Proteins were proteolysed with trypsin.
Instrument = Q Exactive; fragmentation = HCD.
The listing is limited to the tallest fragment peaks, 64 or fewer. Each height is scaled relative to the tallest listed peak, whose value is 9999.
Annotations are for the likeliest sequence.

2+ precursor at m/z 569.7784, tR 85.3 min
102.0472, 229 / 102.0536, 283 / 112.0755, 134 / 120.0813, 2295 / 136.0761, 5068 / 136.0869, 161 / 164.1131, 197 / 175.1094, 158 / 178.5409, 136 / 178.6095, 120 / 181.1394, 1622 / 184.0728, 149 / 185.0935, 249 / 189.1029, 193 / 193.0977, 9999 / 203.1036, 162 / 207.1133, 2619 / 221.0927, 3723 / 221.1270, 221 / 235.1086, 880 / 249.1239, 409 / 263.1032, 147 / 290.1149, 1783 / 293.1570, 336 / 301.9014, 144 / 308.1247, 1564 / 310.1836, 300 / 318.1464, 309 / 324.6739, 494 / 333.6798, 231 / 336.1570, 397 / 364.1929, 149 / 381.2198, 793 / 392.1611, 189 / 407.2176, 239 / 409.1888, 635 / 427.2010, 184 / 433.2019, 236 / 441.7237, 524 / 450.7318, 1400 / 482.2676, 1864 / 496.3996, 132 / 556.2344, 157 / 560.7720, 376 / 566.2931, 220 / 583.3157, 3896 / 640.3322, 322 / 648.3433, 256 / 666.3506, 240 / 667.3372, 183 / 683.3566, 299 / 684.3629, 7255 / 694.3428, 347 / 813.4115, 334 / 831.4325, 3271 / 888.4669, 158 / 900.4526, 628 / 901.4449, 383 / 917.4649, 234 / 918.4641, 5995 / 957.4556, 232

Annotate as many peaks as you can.
120.0813 immonium F, 136.0761 immonium Y, 164.1131 y1-NH3, 175.1094 internal-TT-CO, 181.1394 y1, 185.0935 internal-TT-H2O, 193.0977 a2, 203.1036 internal-TT, 207.1133 internal-SF-CO, 221.0927 b2, 221.1270 internal-FT-CO, 235.1086 internal-SF, 249.1239 internal-FT, 290.1149 b3-H2O, 293.1570 y2-NH3, 308.1247 b3, 310.1836 y2, 318.1464 internal-SFT-H2O, 333.6798 y6-H2O++, 336.1570 internal-SFT, 364.1929 y3-NH3, 381.2198 y3, 407.2176 y7-H2O++, 450.7318 y8-H2O++, 482.2676 y4, 560.7720 parent-H2O++, 566.2931 y5-NH3, 583.3157 y5, 666.3506 y6-H2O, 667.3372 y6-NH3, 684.3629 y6, 831.4325 y7, 900.4526 y8-H2O, 901.4449 y8-NH3, 918.4641 y8

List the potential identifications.
GYSFTTTAER(+6)
Confidence in the match: near certain, 99%